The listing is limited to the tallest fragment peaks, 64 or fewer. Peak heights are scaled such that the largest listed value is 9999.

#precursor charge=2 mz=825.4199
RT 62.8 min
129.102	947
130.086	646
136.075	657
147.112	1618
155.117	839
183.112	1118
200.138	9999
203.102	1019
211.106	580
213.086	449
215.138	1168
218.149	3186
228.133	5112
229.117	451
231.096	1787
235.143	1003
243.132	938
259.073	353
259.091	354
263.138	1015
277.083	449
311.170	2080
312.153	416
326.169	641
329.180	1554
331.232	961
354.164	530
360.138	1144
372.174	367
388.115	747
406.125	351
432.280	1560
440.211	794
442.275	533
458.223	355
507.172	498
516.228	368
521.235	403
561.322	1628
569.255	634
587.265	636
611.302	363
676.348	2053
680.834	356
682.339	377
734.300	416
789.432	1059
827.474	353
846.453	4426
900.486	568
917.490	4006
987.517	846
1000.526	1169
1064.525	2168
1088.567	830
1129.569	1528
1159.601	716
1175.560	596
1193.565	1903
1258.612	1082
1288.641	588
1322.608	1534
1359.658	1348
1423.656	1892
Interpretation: YVVEATSGSSLNPGLR - 85%; anything else - 15%
Mods: none | Chemical formula: C71H116N20O25 | Monoisotopic mass: 1648.8420 Da | Mass error: -10.2 ppm | Matched intensity: 8% | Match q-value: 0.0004 | From protein: Synaptopodin 2-like protein (Synpo2l, Q8BWB1) | Species: Mus musculus | Measured neutral mass: 1648.825 Da
What each peak is:
136.08,imm(Y)
235.14,a2
263.14,b2
442.28,y4
900.49,y9
987.52,y10
1088.57,y11
1159.60,y12
1288.64,y13

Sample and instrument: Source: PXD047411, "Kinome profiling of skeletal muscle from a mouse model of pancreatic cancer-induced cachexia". Sample species: Mus musculus. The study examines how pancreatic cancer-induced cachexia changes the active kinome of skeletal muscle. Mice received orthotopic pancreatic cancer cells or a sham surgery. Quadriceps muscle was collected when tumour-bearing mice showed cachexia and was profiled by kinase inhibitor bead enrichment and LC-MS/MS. Sample conditions: strain: C57BL/6J; material: quadriceps muscle; extract: multiplexed kinase inhibitor bead enrichment. The protease used was trypsin. Which instrument and fragmentation? Q Exactive HF and HCD.